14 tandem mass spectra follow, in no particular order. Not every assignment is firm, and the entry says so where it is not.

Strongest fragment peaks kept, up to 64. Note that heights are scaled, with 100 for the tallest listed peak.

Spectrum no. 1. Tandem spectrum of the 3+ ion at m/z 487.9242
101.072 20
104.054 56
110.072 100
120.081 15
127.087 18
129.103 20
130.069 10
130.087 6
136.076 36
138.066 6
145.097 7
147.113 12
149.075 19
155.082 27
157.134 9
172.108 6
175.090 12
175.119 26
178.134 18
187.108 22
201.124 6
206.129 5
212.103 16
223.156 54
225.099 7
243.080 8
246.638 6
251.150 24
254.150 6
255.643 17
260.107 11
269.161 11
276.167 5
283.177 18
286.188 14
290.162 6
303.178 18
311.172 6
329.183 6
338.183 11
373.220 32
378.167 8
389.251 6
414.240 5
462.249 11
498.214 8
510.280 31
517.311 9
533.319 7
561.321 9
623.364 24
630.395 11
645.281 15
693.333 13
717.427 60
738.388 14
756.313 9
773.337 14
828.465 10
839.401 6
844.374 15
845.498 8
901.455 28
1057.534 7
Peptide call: HIGPGVYDIHSPR[Methyl]
Estimated confidence: 0.80
Could also be: none of these [0.20]
Peak annotations: 110.072: immonium H | 127.087: internal-GP-CO | 136.076: immonium Y | 155.082: internal-GP | 172.108: y1-NH3 | 212.103: internal-GPG | 223.156: a2 | 225.099: internal-HS | 246.638: y4-H2O++ | 251.150: b2 | 254.150: internal-PGV | 255.643: y4++ | 269.161: y2-NH3 | 286.188: y2 | 290.162: b3-H2O | 303.178: y5-H2O++ | 311.172: internal-GPGV | 338.183: internal-IHS | 373.220: y3 | 378.167: internal-VYD | 462.249: b5 | 510.280: y4 | 533.319: a6 | 561.321: b6 | 623.364: y5 | 738.388: y6 | 839.401: b8 | 901.455: y7 | 1057.534: y9

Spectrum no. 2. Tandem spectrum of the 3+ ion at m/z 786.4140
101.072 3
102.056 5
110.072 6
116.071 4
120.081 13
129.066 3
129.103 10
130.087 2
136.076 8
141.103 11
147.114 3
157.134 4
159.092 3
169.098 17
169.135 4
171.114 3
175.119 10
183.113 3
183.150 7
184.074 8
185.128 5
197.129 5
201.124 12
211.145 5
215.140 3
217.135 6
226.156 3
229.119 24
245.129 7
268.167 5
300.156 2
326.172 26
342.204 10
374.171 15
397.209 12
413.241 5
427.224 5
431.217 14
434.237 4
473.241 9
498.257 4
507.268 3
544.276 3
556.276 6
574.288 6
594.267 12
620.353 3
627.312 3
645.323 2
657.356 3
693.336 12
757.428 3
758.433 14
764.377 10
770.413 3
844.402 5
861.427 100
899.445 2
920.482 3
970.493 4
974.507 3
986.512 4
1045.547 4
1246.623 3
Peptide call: VEIAPFEVTPLDAIPAVC[Carbamidomethyl]STAR via the M+1 peak
Estimated confidence: 0.99
Could also be: none close
Peak annotations: 102.056: immonium E | 120.081: immonium F | 141.103: internal-AP-CO | 157.134: internal-IA-CO | 169.098: internal-AP | 171.114: internal-AV | 175.119: y1 | 183.150: internal-PL-CO | 185.128: internal-IA | 201.124: a2 | 211.145: internal-PL | 217.135: internal-PF-CO | 229.119: b2 | 245.129: internal-PF | 268.167: internal-PAV | 300.156: internal-LDA | 326.172: internal-PLD | 342.204: b3 | 374.171: internal-PFE | 397.209: internal-PLDA | 413.241: b4 | 431.217: y8++ | 434.237: y4 | 473.241: internal-PFEV | 574.288: internal-PFEVT | 594.267: y5 | 657.356: b6 | 693.336: y6 | 764.377: y7 | 844.402: y8-NH3 | 861.427: y8 | 974.507: y9 | 986.512: b9 | 1045.547: y10

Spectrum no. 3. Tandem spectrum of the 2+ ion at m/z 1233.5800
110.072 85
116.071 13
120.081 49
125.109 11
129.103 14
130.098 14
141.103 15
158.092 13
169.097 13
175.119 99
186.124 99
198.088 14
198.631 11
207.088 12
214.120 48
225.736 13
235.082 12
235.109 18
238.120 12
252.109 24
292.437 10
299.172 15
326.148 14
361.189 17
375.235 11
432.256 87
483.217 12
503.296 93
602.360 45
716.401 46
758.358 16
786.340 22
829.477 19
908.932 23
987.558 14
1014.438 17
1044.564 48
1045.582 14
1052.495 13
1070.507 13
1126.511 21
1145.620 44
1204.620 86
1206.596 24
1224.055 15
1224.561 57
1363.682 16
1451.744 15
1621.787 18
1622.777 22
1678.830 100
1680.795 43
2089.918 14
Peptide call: NVFSSNHGGNSMSTGSALNVAGSIR via the M+2 peak
Estimated confidence: 0.95
Could also be: none close
Peak annotations: 110.072: immonium H | 120.081: immonium F | 158.092: y1-NH3 | 175.119: y1 | 186.124: a2 | 214.120: b2 | 235.109: internal-FS | 252.109: internal-NH | 299.172: internal-ALN | 361.189: b3 | 375.235: y3 | 432.256: y4 | 503.296: y5 | 602.360: y6 | 716.401: y7 | 758.358: a7 | 786.340: b7 | 829.477: y8 | 987.558: y10 | 1014.438: b10 | 1044.564: y11 | 1052.495: y22++ | 1145.620: y12 | 1224.055: p-NH3++ | 1224.561: p-NH3++ 13C | 1363.682: y14 | 1621.787: y17 | 1622.777: y17 13C | 1678.830: y18 | 2089.918: b22

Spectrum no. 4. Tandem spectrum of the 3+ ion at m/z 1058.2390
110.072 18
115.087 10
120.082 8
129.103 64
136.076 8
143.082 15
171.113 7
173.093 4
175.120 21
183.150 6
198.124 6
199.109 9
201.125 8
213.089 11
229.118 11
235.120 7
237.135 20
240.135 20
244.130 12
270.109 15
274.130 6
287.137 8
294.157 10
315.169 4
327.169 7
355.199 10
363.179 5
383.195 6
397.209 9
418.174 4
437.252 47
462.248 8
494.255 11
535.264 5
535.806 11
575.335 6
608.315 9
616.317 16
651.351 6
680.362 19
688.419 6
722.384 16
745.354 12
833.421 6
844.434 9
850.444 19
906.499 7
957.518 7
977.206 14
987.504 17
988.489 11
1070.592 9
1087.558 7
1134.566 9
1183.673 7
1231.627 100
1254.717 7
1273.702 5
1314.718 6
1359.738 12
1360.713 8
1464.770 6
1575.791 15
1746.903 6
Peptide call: AATPDGLGPHAVILLAVSEKPFHQAVDYVR via the M+1 peak
Estimated confidence: 0.99
Could also be: none close
Peak annotations: 110.072: immonium H | 115.087: a2 | 120.082: immonium F | 136.076: immonium Y | 143.082: b2 | 171.113: internal-GL | 173.093: internal-AT | 175.120: y1 | 199.109: internal-TP | 213.089: internal-PD | 235.120: internal-PH | 244.130: b3 | 270.109: internal-PDG | 355.199: internal-EKP | 363.179: internal-GPHA | 383.195: internal-PDGL | 437.252: y3 | 494.255: y8++ | 616.317: y10++ | 651.351: y5 | 680.362: y11++ | 722.384: y6 | 833.421: y7-NH3 | 850.444: y7 | 987.504: y8 | 988.489: b11 | 1087.558: b12 | 1134.566: y9 | 1231.627: y10 | 1273.702: y23++ | 1575.791: y13

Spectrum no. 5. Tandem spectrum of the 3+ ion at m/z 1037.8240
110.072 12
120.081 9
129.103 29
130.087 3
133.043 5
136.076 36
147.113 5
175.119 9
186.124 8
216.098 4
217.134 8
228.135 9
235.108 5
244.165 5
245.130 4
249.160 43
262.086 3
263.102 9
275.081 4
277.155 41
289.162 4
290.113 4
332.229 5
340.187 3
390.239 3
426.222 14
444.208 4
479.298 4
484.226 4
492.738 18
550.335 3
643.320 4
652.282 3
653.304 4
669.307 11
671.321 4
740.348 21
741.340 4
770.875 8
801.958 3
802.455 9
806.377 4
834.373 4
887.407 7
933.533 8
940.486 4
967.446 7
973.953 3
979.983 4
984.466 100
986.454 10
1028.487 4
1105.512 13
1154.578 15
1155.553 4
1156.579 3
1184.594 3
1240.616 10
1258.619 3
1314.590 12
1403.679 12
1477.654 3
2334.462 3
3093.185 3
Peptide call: IYINTDKPEIATC[Carbamidomethyl]NYC[Carbamidomethyl]GLPFANEHNR via the M+1 peak
Estimated confidence: 0.85
Could also be: none of these [0.15]
Peak annotations: 110.072: immonium H | 120.081: immonium F | 133.043: immonium C(cam) | 136.076: immonium Y | 175.119: y1 | 216.098: internal-NT | 217.134: internal-PF-CO | 228.135: internal-IN | 245.130: internal-PF | 249.160: a2 | 262.086: internal-TC[Carbamidomethyl] | 275.081: internal-C[Carbamidomethyl]N | 277.155: b2 | 289.162: y2 | 340.187: internal-PEI | 390.239: b3 | 426.222: y3 | 444.208: y7++ | 484.226: y8-NH3++ | 492.738: y8++ | 652.282: y5-NH3 | 669.307: y5 | 740.348: y6 | 887.407: y7 | 967.446: y8-NH3 | 984.466: y8 | 1154.578: y10 | 1314.590: y11 | 1477.654: y12

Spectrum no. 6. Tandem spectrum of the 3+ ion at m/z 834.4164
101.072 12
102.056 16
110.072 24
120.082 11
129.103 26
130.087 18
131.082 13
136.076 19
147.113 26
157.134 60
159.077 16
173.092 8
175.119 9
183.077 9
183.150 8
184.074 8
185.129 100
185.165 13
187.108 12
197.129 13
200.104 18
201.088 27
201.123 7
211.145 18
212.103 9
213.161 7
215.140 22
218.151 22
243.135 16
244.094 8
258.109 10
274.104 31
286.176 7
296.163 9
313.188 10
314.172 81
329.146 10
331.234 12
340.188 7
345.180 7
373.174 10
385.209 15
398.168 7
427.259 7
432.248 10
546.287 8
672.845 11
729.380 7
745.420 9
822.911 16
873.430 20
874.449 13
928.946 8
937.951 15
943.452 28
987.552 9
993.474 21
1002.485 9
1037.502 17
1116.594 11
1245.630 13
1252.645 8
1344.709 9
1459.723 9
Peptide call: LAELAQETGQDVEELEREELAK via the M+1 peak
Estimated confidence: 0.98
Could also be: none close
Peak annotations: 101.072: immonium Q | 102.056: immonium E | 129.103: y1-H2O | 130.087: y1-NH3 | 131.082: internal-TG-CO | 147.113: y1 | 157.134: a2 | 159.077: internal-TG | 173.092: internal-AE-CO | 183.077: internal-AE-H2O | 185.129: b2 | 200.104: internal-AQ | 201.088: internal-AE | 201.123: y2-NH3 | 215.140: internal-EL-CO | 218.151: y2 | 243.135: internal-EL | 244.094: internal-QD | 258.109: internal-QE | 286.176: a3 | 296.163: b3-H2O | 313.188: internal-LAQ | 314.172: b3 | 329.146: internal-AQE | 331.234: y3 | 385.209: internal-AELA | 427.259: b4 | 672.845: y11++ | 745.420: y6 | 822.911: y14++ | 873.430: y15++ | 874.449: y7 | 928.946: y16-H2O++ | 937.951: y16++ | 987.552: y8 | 993.474: y17-NH3++ | 1037.502: y18++ | 1116.594: y9 | 1245.630: y10 | 1344.709: y11 | 1459.723: y12

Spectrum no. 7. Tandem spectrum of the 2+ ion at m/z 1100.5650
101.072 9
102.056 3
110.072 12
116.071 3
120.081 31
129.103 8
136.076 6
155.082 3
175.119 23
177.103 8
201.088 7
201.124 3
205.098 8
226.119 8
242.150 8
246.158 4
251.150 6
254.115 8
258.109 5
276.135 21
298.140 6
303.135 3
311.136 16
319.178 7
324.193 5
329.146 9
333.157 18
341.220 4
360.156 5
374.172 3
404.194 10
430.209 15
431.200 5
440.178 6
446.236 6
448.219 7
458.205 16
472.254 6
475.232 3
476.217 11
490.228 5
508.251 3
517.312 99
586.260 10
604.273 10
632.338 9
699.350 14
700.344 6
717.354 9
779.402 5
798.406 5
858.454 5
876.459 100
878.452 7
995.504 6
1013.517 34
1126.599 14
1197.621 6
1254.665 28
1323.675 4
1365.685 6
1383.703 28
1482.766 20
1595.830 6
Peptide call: EAAGFQLVEGALHPFDGTLAR via the M+1 peak
Estimated confidence: 0.99
Could also be: none close
Peak annotations: 101.072: immonium Q | 102.056: a1 | 110.072: immonium H | 120.081: immonium F | 175.119: y1 | 177.103: internal-GF-CO | 201.088: b2 | 205.098: internal-GF | 242.150: internal-QL | 246.158: y2 | 251.150: internal-LH | 254.115: b3-H2O | 258.109: internal-EGA | 276.135: internal-FQ | 311.136: b4-H2O | 329.146: b4 | 333.157: internal-GFQ | 341.220: internal-QLV | 360.156: internal-PFD | 404.194: internal-AGFQ | 448.219: a5 | 458.205: b5-H2O | 476.217: b5 | 517.312: y5 | 586.260: b6-H2O | 604.273: b6 | 632.338: y6 | 699.350: b7-H2O | 700.344: b7-NH3 | 717.354: b7 | 779.402: y7 | 798.406: b8-H2O | 858.454: y8-H2O | 876.459: y8 | 995.504: y9-H2O | 1013.517: y9 | 1126.599: y10 | 1197.621: y11 | 1254.665: y12 | 1323.675: b13 | 1365.685: y13-H2O | 1383.703: y13 | 1482.766: y14 | 1595.830: y15

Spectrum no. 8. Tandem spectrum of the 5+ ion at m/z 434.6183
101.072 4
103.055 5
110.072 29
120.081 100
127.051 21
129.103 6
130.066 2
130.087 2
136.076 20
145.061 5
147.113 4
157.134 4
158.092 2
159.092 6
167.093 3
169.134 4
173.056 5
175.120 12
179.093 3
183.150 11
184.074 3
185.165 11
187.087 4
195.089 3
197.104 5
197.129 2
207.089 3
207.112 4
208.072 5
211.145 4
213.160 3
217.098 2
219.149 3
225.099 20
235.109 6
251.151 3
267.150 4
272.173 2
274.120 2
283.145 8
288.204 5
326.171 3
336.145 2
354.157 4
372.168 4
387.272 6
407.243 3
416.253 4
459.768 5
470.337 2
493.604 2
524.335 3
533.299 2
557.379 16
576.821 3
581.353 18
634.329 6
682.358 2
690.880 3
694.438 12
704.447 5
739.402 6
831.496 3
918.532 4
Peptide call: GDFFSHPIDSFSHLGHVIR via the M+1 peak
Estimated confidence: 0.99
Could also be: none close
Peak annotations: 110.072: immonium H | 120.081: immonium F | 145.061: a2 | 158.092: y1-NH3 | 167.093: internal-GH-CO | 173.056: b2 | 175.120: y1 | 183.150: internal-PI-CO | 185.165: internal-VI-CO | 195.089: internal-GH | 197.104: internal-SH-CO | 207.089: internal-SH-H2O | 207.112: internal-FS-CO | 211.145: internal-PI | 213.160: internal-VI | 217.098: internal-FS-H2O | 225.099: internal-SH | 235.109: internal-FS | 251.151: internal-HL | 288.204: y2 | 326.171: internal-PID | 354.157: internal-FSH-H2O | 372.168: internal-FSH | 387.272: y3 | 407.243: internal-LGHV | 416.253: y7++ | 459.768: y8++ | 524.335: y4 | 533.299: y9++ | 576.821: y10++ | 581.353: y5 | 634.329: y11++ | 682.358: y12-NH3++ | 690.880: y12++ | 694.438: y6 | 739.402: y13++ | 831.496: y7 | 918.532: y8

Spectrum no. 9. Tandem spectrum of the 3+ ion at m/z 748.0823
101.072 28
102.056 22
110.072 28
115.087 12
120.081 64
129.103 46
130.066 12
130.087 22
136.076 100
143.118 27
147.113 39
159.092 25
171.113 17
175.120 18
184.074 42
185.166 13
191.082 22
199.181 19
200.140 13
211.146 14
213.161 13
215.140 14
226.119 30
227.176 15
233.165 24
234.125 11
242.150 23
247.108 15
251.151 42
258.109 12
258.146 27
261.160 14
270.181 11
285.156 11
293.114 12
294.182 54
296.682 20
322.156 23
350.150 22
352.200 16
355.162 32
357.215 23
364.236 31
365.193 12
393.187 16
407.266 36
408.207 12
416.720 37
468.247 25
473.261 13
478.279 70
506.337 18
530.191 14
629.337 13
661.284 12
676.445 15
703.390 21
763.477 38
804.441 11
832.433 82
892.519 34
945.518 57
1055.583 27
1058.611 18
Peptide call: LHLNPQELLQYESGLVIFK via the M+1 peak
Estimated confidence: 0.98
Could also be: none close
Peak annotations: 101.072: immonium Q | 102.056: immonium E | 110.072: immonium H | 120.081: immonium F | 129.103: y1-H2O | 130.087: y1-NH3 | 136.076: immonium Y | 143.118: internal-GL-CO | 147.113: y1 | 171.113: internal-GL | 185.166: internal-LV-CO | 199.181: internal-LL-CO | 213.161: internal-LV | 226.119: internal-PQ | 227.176: internal-LL | 233.165: internal-IF-CO | 242.150: internal-LQ | 251.151: b2 | 258.109: internal-QE | 258.146: internal-SGL | 261.160: internal-IF | 270.181: internal-GLV | 293.114: internal-YE | 294.182: y2 | 352.200: b6++ | 355.162: internal-PQE | 357.215: internal-SGLV | 364.236: b3 | 365.193: internal-HLN | 407.266: y3 | 408.207: b7-NH3++ | 416.720: b7++ | 468.247: internal-PQEL | 473.261: b8++ | 478.279: b4 | 506.337: y4 | 676.445: y6 | 703.390: b6 | 763.477: y7 | 804.441: a7 | 832.433: b7 | 892.519: y8 | 945.518: b8 | 1055.583: y9 | 1058.611: b9

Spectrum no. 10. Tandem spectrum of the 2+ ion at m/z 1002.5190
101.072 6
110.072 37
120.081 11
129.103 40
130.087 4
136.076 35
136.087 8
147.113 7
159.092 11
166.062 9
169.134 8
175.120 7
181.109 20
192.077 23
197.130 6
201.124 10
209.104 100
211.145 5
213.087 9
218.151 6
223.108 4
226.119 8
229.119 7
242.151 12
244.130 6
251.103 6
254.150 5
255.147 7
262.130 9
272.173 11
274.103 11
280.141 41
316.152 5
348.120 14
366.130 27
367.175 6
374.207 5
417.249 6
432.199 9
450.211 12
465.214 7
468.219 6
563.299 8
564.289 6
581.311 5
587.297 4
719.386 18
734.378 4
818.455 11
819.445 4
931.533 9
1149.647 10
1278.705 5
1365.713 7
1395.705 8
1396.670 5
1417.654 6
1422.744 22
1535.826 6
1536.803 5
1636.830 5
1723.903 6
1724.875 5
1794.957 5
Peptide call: AHASTLGSEFALVGFSGVPR via the M+1 peak
Estimated confidence: 0.99
Could also be: none close
Peak annotations: 110.072: immonium H | 120.081: immonium F | 169.134: internal-VP-CO | 175.120: y1 | 181.109: a2 | 197.130: internal-VP | 209.104: b2 | 226.119: internal-SGV-H2O | 244.130: internal-SGV | 254.150: internal-GVP | 255.147: y2-NH3 | 262.130: b3-H2O | 272.173: y2 | 274.103: internal-GSE | 280.141: b3 | 367.175: b4 | 417.249: internal-LVGF | 450.211: b5-H2O | 468.219: b5 | 563.299: b6-H2O | 581.311: b6 | 719.386: y7 | 818.455: y8 | 931.533: y9 | 1149.647: y11 | 1278.705: y12 | 1365.713: y13 | 1422.744: y14 | 1535.826: y15 | 1723.903: y17 | 1794.957: y18

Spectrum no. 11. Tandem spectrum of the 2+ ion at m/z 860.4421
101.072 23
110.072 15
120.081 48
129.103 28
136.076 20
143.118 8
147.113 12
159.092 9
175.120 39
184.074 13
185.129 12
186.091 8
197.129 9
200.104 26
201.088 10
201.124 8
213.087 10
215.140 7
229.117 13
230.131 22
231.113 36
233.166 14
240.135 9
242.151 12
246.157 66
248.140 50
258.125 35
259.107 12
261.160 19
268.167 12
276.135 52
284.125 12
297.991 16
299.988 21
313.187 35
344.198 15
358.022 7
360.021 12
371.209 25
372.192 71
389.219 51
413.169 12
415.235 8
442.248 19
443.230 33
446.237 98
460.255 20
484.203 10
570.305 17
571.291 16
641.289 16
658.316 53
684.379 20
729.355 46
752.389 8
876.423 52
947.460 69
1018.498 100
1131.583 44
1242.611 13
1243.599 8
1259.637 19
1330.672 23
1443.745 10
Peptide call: QFLAQLAAFAPDAEAR via the M+1 peak
Estimated confidence: 0.99
Could also be: none close
Peak annotations: 101.072: a1 | 120.081: immonium F | 175.120: y1 | 185.129: internal-LA | 200.104: internal-AQ | 201.088: internal-AE | 213.087: internal-PD | 233.166: internal-FL-CO | 242.151: internal-QL | 246.157: y2 | 248.140: a2 | 258.125: b2-H2O | 259.107: b2-NH3 | 261.160: internal-FL | 276.135: b2 | 284.125: internal-APD | 313.187: internal-LAQ | 371.209: b3-H2O | 372.192: b3-NH3 | 389.219: b3 | 413.169: internal-PDAE | 442.248: b4-H2O | 443.230: b4-NH3 | 446.237: y4 | 460.255: b4 | 484.203: internal-PDAEA | 570.305: b5-H2O | 571.291: b5-NH3 | 641.289: y6-NH3 | 658.316: y6 | 684.379: b6-NH3 | 729.355: y7 | 876.423: y8 | 947.460: y9 | 1018.498: y10 | 1131.583: y11 | 1242.611: y12-NH3 | 1259.637: y12 | 1330.672: y13

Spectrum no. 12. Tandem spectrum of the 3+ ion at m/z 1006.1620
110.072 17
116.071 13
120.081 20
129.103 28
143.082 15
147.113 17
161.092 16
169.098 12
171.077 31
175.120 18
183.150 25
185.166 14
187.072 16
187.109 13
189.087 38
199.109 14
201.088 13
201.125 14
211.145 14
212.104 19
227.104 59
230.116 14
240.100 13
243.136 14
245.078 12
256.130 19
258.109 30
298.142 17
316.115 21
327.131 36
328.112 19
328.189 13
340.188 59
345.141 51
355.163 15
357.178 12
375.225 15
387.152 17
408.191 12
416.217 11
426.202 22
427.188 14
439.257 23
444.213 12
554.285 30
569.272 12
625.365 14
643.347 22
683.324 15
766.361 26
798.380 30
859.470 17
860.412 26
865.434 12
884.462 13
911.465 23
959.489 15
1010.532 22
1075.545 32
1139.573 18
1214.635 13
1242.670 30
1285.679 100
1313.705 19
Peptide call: STSSVDAEAPEIVDETVPLSESFHIVEK via the M+1 peak
Estimated confidence: 0.90
Could also be: none close
Peak annotations: 110.072: immonium H | 120.081: immonium F | 129.103: y1-H2O | 147.113: y1 | 161.092: a2 | 171.077: b2-H2O | 189.087: b2 | 258.109: b3-H2O | 298.142: internal-EAP | 316.115: internal-DAE | 328.189: internal-IVD | 340.188: internal-PEI | 345.141: b4-H2O | 375.225: y3 | 387.152: internal-DAEA | 439.257: internal-PEIV | 444.213: b5-H2O | 554.285: internal-PEIVD | 625.365: y5 | 643.347: y11++ | 683.324: internal-PEIVDE | 859.470: y7 | 865.434: y15++ | 1075.545: y9 | 1285.679: y11

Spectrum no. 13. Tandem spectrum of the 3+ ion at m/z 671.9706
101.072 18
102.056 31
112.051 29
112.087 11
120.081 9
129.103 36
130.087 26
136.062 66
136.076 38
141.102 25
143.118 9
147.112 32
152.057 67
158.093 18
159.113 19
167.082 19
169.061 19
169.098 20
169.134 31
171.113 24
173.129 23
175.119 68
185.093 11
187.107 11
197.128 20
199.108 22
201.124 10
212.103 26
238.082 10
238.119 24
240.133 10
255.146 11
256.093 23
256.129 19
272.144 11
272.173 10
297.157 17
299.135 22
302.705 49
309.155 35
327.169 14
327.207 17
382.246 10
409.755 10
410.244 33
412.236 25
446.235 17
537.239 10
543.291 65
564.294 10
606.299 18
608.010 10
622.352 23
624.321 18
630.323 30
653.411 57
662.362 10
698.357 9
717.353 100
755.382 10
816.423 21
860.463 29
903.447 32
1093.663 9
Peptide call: GLS[Phospho]GLSQSNDASVSSPAAER via the M+1 peak
Estimated confidence: 0.55
Could also be: GLSGLSQS[Phospho]NDASVSSPAAER via the M+1 peak [0.20]; GLSGLS[Phospho]QSNDASVSSPAAER via the M+1 peak [0.15]
Positional isomers that this scan does not fully resolve.
Peak annotations, taking the likeliest candidate: 101.072: immonium Q | 102.056: immonium E | 112.087: immonium R-NH3 | 143.118: a2 | 158.093: y1-NH3 | 171.113: b2 | 175.119: y1 | 238.119: internal-SPA-H2O | 240.133: b3-H3PO4 | 256.129: internal-SPA | 272.144: y5++ | 297.157: b4-H3PO4 | 327.169: internal-SPAA | 410.244: b5-H3PO4 | 446.235: y4 | 543.291: y5 | 630.323: y6 | 717.353: y7 | 816.423: y8 | 903.447: y9

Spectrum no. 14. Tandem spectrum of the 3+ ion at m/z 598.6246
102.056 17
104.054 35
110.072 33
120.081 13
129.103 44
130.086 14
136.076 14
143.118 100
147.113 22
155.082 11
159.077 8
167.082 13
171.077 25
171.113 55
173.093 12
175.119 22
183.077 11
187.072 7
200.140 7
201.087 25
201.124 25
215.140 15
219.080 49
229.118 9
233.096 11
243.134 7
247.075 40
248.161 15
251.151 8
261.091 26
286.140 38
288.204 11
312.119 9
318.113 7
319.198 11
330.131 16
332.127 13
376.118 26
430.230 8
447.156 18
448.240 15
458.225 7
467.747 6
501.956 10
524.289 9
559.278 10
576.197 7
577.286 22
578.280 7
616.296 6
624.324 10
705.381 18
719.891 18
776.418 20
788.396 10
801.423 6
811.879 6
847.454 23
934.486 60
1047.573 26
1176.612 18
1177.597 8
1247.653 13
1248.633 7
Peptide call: VADMEAELSAAKEEATK via the M+1 peak
Estimated confidence: 0.99
Could also be: none close
Peak annotations: 102.056: immonium E | 104.054: immonium M | 129.103: y1-H2O | 130.086: y1-NH3 | 143.118: a2 | 147.113: y1 | 155.082: internal-AT-H2O | 159.077: internal-SA | 171.113: b2 | 173.093: internal-AT | 183.077: internal-EA-H2O | 187.072: internal-AD | 200.140: internal-AK | 201.087: internal-EA | 201.124: internal-LS | 215.140: internal-EL-CO | 219.080: internal-DM-CO | 233.096: internal-ME-CO | 243.134: internal-EL | 247.075: internal-DM | 248.161: y2 | 261.091: internal-ME | 286.140: b3 | 312.119: internal-EAE-H2O | 318.113: internal-ADM | 319.198: y3 | 330.131: internal-EAE | 332.127: internal-MEA | 376.118: internal-DME | 430.230: y4-H2O | 447.156: internal-ADME | 448.240: y4 | 458.225: internal-AKEE | 467.747: y9++ | 524.289: y10++ | 559.278: y5-H2O | 577.286: y5 | 624.324: y12++ | 705.381: y6 | 776.418: y7 | 811.879: y15++ | 847.454: y8 | 934.486: y9 | 1047.573: y10 | 1176.612: y11 | 1247.653: y12

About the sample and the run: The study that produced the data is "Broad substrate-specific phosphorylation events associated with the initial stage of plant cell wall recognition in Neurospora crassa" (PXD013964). Sample organism: Neurospora crassa. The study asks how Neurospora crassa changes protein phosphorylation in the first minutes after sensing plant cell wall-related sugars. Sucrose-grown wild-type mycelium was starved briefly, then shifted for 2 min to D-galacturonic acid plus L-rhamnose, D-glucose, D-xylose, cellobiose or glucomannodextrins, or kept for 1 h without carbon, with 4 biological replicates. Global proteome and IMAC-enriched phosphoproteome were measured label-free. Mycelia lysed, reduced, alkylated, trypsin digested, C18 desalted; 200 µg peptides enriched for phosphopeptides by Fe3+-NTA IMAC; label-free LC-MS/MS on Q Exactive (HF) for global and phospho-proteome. The peptides come from proteins digested with trypsin.